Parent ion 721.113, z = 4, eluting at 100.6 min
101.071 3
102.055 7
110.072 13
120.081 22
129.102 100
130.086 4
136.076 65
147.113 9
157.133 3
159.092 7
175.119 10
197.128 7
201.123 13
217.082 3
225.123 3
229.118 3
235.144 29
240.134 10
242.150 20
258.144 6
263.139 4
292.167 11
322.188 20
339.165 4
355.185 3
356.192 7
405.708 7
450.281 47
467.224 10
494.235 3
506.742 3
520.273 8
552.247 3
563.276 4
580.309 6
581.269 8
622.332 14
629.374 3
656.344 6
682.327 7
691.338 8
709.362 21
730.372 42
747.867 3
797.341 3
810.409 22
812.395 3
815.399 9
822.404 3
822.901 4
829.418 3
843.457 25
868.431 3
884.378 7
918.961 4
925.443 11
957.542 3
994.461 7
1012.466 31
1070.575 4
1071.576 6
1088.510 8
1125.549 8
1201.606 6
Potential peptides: {"VYKEMYKTDLEKDIISDTSGDFRK": 0.90}
Formula: C127H201N31O43S; Calculated mass: 2880.4215 Da; Cleavages seen: 11 of 23; Measured neutral mass: 2880.423 Da
Ions assigned: 147.113 -> y1 | 450.281 -> y3 | 622.332 -> y5 | 709.362 -> y6 | 355.185 -> y6 2+ | 810.409 -> y7 | 405.708 -> y7 2+ | 925.443 -> y8 | 1012.466 -> y9 | 506.742 -> y9 2+ | 1125.549 -> y10 | 563.276 -> y10 2+ | 263.139 -> b2 | 520.273 -> b4 | 822.404 -> b13 2+ | 691.338 -> b17 3+ | 129.102 -> y1-H2O | 130.086 -> y1-NH3 | 994.461 -> y9-H2O | 797.341 -> b6-NH3 | 235.144 -> a2 | 201.123 -> internal IS | 217.082 -> internal TD | 229.118 -> internal DL | 240.134 -> internal KE-H2O | 258.144 -> internal KE | 292.167 -> internal YK | 552.247 -> internal YKEM | 102.055 -> immonium E | 120.081 -> immonium F | 136.076 -> immonium Y | 822.901 -> b13 2+ 13C

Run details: Organism(s): Homo sapiens. The sample: material: primary fibroblasts; treatment: untreated control; extract: nuclear protein fraction; method: LC-MS/MS Q Exactive, data-dependent, label-free. Digestion protease: trypsin. Fragmented using HCD.